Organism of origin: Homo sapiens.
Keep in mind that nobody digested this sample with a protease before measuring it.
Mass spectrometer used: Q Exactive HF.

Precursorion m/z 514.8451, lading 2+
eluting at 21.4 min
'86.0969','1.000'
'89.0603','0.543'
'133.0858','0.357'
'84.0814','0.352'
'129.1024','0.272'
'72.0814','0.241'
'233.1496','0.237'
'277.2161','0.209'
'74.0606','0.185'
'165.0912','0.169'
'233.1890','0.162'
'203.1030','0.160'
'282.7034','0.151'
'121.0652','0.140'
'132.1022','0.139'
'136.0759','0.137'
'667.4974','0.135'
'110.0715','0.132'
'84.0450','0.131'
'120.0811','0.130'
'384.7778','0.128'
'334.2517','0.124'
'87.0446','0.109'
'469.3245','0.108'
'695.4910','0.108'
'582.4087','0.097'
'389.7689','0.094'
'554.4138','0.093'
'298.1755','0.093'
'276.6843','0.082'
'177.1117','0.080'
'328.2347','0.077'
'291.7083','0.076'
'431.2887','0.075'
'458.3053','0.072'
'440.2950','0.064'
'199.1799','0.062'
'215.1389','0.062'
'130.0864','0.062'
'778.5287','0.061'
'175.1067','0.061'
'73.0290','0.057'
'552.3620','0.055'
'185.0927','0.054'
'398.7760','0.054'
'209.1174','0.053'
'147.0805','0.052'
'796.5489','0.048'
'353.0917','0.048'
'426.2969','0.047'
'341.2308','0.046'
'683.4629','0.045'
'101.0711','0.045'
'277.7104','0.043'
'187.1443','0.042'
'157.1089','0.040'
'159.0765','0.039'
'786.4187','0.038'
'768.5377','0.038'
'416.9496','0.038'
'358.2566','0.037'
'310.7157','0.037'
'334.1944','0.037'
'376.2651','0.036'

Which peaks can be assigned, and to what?
y1 +L 132.1022
y2 +T 233.1496
y3 +T 334.1944
b3 +RAL 341.2308
b4 +K 469.3245
b5 +L 582.4087
b5^2+ 291.7083
b6 +L 695.4910
b7 +T 796.5489
b7^2+ 398.7760
y2-H2O 215.1389
b5-H2O^2+ 282.7034
b7-H2O 778.5287
b7-H2O^2+ 389.7689
b8-H2O^2+ 440.2950
a5 554.4138
a6 667.4974
imm. T 74.0606
imm. K-NH3 84.0814
imm. L/I 86.0969

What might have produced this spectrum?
{"RALKLLTTL": 0.99}

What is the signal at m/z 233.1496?
The peak at m/z 233.1496 is y2: the last 2 residues (TL), charge 1+.